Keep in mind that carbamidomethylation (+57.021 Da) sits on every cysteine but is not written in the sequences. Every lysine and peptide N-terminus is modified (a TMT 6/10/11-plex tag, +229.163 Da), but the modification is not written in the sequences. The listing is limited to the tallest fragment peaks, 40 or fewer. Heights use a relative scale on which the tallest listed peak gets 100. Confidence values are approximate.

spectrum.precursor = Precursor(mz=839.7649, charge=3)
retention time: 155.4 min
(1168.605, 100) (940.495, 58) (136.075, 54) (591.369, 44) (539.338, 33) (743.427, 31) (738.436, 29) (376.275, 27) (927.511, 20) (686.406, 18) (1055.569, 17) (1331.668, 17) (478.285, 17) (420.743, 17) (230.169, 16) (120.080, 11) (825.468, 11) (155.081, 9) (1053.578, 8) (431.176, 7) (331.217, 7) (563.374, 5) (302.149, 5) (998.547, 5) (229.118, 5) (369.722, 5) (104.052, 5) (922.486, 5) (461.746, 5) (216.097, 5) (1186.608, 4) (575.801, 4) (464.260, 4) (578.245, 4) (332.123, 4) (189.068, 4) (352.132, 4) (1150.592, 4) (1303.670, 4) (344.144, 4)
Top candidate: TFIFSDLDYMGASPGFYK [secure]
Molecular formula: C114[13C]8H175N21[15N]2O32S | Calculated monoisotopic mass: 2516.2703 Da | Precursor mass error: +1.0 ppm | Share of listed intensity explained: 97% | Backbone bonds with an ion: 17 of 17 | Protein's organism: Felis catus | Neutral mass: 2516.273 Da | Residues whose order the peaks leave open: none
Fragment assignments:
- 104.052: imm. M
- 120.080: imm. F
- 136.075: imm. Y
- 155.081: internal PG
- 189.068: internal MG
- 216.097: internal GAS
- 229.118: internal DL
- 230.169: tag ion
- 302.149: internal PGF
- 331.217: b1
- 344.144: internal DLD
- 352.132: internal YMG
- 376.275: y1
- 420.743: y5^2
- 431.176: internal SDLD
- 464.260: y6^2
- 478.285: b2
- 539.338: y2
- 563.374: a3
- 591.369: b3
- 686.406: y3
- 738.436: b4
- 743.427: y4
- 825.468: b5
- 922.486: b6-H2O
- 927.511: y6
- 940.495: b6
- 998.547: y7
- 1053.578: b7
- 1055.569: y8
- 1150.592: b8-H2O
- 1168.605: b8
- 1186.608: y9
- 1303.670: a9
- 1331.668: b9

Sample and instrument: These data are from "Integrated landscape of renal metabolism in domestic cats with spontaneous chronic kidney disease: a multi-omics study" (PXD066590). Origin (species): Felis catus. Sample details: material: kidney medulla. Protease: trypsin. Tandem mass spectra were obtained on Orbitrap Fusion Lumos.